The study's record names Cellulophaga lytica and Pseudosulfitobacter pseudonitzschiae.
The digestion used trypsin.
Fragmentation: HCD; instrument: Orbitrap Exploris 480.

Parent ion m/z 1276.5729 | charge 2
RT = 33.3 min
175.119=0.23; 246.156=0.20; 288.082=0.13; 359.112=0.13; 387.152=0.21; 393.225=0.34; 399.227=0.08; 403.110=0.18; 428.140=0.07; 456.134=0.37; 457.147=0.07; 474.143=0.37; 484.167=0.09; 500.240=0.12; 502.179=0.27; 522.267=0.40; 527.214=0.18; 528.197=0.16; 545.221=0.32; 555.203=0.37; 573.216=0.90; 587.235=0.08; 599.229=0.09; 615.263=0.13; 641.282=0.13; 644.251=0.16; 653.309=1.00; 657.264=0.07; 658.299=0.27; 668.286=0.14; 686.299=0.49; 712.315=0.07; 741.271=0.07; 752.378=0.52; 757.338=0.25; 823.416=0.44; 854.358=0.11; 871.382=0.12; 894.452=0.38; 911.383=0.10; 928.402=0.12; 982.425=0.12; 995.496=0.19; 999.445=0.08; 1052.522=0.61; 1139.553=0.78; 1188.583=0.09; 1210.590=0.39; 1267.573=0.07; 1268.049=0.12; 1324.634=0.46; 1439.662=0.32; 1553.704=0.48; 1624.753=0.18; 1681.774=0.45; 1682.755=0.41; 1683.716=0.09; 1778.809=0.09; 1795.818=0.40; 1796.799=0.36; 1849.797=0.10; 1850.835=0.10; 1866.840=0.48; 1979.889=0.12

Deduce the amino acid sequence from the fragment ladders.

The precursor appears at m/z 1276.5729 with charge 2+; its neutral mass is 2551.131 Da.

The y ions, taken from the C-terminus, build up from water plus a proton (19.018):
y1 175.119: +156.101 = R
y2 246.156: +71.037 = A
y3 393.225: +147.069 = F
y4 522.267: +129.042 = E
y5 653.309: +131.042 = M
y6 752.378: +99.069 = V
y7 823.416: +71.038 = A
y8 894.452: +71.036 = A
y9 995.496: +101.044 = T
y10 1052.522: +57.026 = G
y11 1139.553: +87.031 = S
y12 1210.590: +71.037 = A
y13 1324.634: +114.044 = N
y14 1439.662: +115.028 = D
y15 1553.704: +114.042 = N
y16 1624.753: +71.049 = A
y17 1681.774: +57.021 = G
y18 1795.818: +114.044 = N
y19 1866.840: +71.022 = A
How far from the last y ion to MH+? 685.30 = residues not identified by this step

Series: b; read from: N-terminus; start: a proton (1.007):
b 474.143: +473.136 = residues not identified by this step
b 573.216: +99.073 = V
b 686.299: +113.083 = L/I
b 757.338: +71.039 = A
b 871.382: +114.044 = N
b 928.402: +57.020 = G
b 999.445: +71.043 = A

Partial sequence: [473.136 Da]VLANGANDNASGTAAVMEFAR. L stands for leucine or isoleucine, which have the same mass.

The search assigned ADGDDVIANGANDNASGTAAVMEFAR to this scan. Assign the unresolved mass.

473.136: ADGDD, 473.139 by calculation
Its calculated mass is 2551.125 Da, and the precursor gives 2551.131.

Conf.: 99%
What each peak is:
175.12 y1
246.16 y2
393.23 y3
522.27 y4
653.31 y5
752.38 y6
823.42 y7
894.45 y8
995.50 y9
1052.52 y10
1139.55 y11
1210.59 y12
1324.63 y13
1439.66 y14
1553.70 y15
1624.75 y16
1681.77 y17
1795.82 y18
1866.84 y19
474.14 b5
573.22 b6
686.30 b7
757.34 b8
871.38 b9
928.40 b10
999.45 b11
456.13 b5-18
555.20 b6-18
668.29 b7-18
854.36 b9-17
911.38 b10-17
545.22 a6
1267.57 p-18(2+)
1268.05 p-17(2+)
288.08 int. DGD
387.15 int. GDDV
399.23 int. DVIA
403.11 int. DGDD